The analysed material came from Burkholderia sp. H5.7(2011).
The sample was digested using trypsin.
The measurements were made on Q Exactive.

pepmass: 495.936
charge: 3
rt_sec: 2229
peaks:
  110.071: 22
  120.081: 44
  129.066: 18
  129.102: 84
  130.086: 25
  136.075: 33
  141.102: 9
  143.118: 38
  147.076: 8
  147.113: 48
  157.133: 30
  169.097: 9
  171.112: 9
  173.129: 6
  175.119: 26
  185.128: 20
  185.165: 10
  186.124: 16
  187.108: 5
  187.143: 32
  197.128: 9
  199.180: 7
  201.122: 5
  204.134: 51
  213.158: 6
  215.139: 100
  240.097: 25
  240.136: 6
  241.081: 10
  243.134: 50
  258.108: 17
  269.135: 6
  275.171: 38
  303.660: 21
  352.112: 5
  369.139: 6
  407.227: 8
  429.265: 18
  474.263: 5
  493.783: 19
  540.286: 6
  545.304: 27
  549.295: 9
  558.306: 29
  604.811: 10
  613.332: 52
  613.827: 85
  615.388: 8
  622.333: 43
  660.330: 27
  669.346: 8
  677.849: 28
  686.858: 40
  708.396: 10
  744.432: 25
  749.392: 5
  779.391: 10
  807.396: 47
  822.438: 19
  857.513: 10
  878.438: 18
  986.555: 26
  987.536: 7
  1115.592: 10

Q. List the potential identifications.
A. LEQEEIERALAGK (confidence 99%)

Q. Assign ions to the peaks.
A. y1 at 147.113, y2 at 204.134, y3 at 275.171, y6 at 615.388, y7 at 744.432, y8 at 857.513, y8++ at 429.265, y9 at 986.555, y9++ at 493.783, y10 at 1115.592, y10++ at 558.306, y11++ at 622.333, y12++ at 686.858, b2 at 243.134, y1-H2O at 129.102, y1-NH3 at 130.086, y2-H2O at 186.124, y2-NH3 at 187.108, y10-H2O++ at 549.295, y11-H2O++ at 613.332, y11-NH3++ at 613.827, y12-H2O++ at 677.849, a2 at 215.139, internal AG at 129.066, internal EQ-H2O at 240.097, internal EQ at 258.108
Likely co-fragmented peptide: LAFDADLAR [z=2] - y1 at 175.119, b2 at 185.128, y4 at 474.263, y5 at 545.304, y6 at 660.330, y7 at 807.396, y8 at 878.438